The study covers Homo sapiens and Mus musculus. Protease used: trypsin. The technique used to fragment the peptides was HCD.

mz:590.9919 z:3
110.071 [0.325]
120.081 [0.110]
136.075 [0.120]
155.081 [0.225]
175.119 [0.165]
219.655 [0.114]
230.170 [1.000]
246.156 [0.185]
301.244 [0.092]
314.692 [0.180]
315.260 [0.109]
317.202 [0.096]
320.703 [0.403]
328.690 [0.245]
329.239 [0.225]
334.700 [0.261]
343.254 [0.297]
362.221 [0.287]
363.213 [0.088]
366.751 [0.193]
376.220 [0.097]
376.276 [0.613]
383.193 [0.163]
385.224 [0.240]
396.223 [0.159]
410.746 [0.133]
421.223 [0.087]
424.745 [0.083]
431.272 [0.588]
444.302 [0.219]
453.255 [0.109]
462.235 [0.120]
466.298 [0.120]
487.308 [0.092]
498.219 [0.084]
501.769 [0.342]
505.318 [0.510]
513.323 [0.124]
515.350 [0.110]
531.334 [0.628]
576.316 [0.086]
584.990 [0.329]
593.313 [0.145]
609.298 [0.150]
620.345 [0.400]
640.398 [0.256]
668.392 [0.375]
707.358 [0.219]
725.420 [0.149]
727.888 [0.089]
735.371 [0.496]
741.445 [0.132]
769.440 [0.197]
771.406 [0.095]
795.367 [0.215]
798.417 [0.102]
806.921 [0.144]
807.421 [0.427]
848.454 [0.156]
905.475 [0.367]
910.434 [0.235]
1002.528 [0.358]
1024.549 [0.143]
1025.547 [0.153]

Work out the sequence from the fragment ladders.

The 3+ precursor ion, m/z 590.9919, has neutral mass 1769.954 Da.

y series, read from the C-terminus, starting from water plus a proton (19.018):
y1 376.276: +357.258 = K(+229.16)
y2 505.318: +129.042 = E
y3 620.345: +115.027 = D
y4 735.371: +115.026 = D
y5 848.454: +113.083 = L/I
y6 905.475: +57.021 = G
y7 1002.528: +97.053 = P
Whole peptide (MH+) minus the last y ion: 768.43 = residues not identified by this step

b ladder, read from the N-terminal end, beginning with a proton (1.007):
b1 343.254: +342.247 = L/I with the terminal +229.16
b2 444.302: +101.048 = T
b3 531.334: +87.032 = S
b4 668.392: +137.058 = H
b5 769.440: +101.048 = T

The peptide [TMT6plex]-LTSHTPGLDDEK[TMT6plex] is the match, with a theoretical mass of 1769.957 Da. Note that the steps do not separate L from I.

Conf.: 0.99
Ions assigned: {"230.170": "tag ion", "531.334": "b3", "376.276": "y1", "505.318": "y2", "735.371": "y4", "620.345": "y3", "668.392": "b4", "905.475": "y6", "1002.528": "y7", "501.769": "y7 2+", "584.990": "parent-H2O 3+", "110.071": "H immonium", "343.254": "b1", "334.700": "b4 2+", "640.398": "a4", "385.224": "b5 2+", "155.081": "internal PG", "444.302": "b2", "769.440": "b5", "383.193": "internal PGLD", "848.454": "y5", "741.445": "a5", "513.323": "b3-H2O", "315.260": "a1", "453.255": "b7-H2O 2+", "376.220": "b5-H2O 2+", "487.308": "y2-H2O", "576.316": "b9 2+", "498.219": "internal PGLDD", "424.745": "b6-H2O 2+"}